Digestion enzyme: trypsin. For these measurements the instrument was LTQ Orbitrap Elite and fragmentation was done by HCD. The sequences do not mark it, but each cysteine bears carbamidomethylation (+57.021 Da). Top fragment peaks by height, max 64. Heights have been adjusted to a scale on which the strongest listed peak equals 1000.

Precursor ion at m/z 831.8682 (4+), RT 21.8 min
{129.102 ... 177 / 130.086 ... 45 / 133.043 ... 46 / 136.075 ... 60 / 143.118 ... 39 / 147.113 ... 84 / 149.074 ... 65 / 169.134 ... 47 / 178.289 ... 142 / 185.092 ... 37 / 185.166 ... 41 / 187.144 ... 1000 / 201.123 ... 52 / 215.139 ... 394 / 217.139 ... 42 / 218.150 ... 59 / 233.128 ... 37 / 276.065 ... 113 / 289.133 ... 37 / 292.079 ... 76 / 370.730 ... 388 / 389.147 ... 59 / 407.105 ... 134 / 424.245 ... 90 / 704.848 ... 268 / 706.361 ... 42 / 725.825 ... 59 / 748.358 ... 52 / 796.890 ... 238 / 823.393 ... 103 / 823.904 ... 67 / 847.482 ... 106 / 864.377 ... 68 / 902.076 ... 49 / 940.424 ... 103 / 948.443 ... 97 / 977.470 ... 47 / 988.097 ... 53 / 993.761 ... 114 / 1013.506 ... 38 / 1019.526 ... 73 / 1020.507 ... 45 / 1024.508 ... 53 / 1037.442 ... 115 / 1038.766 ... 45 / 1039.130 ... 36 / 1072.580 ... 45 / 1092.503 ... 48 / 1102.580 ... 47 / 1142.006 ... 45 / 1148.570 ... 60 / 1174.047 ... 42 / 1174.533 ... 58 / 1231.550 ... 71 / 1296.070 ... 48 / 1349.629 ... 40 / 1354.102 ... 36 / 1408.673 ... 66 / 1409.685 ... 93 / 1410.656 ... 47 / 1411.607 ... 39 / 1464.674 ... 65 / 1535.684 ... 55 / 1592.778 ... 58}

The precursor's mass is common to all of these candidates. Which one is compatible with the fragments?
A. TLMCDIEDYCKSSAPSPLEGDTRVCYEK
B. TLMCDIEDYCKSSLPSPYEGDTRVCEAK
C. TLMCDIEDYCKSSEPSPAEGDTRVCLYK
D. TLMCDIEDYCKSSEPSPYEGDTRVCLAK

Answer: D

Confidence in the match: near certain, 99%
Matched peaks:
- y1, 147.113
- y2, 218.150
- y7, 847.482
- y7^2, 424.245
- y9, 1019.526
- y10, 1148.570
- y12, 1408.673
- y12^2, 704.848
- y13^2, 748.358
- y14, 1592.778
- y14^2, 796.890
- y17^2, 948.443
- y19^2, 1092.503
- y20^2, 1174.047
- y21^2, 1231.550
- y22^2, 1296.070
- y22^3, 864.377
- y23^3, 902.076
- y24^3, 940.424
- y25^3, 993.761
- y26^3, 1037.442
- b2, 215.139
- y1-H2O, 129.102
- y1-NH3, 130.086
- y2-NH3, 201.123
- a2, 187.144
- int. PS, 185.092
- int. CD, 276.065
- int. CK, 289.133
- int. MC, 292.079
- int. CDI, 389.147
- int. MCD, 407.105
- immonium C(cam), 133.043
- immonium Y, 136.075
- y12 13C, 1409.685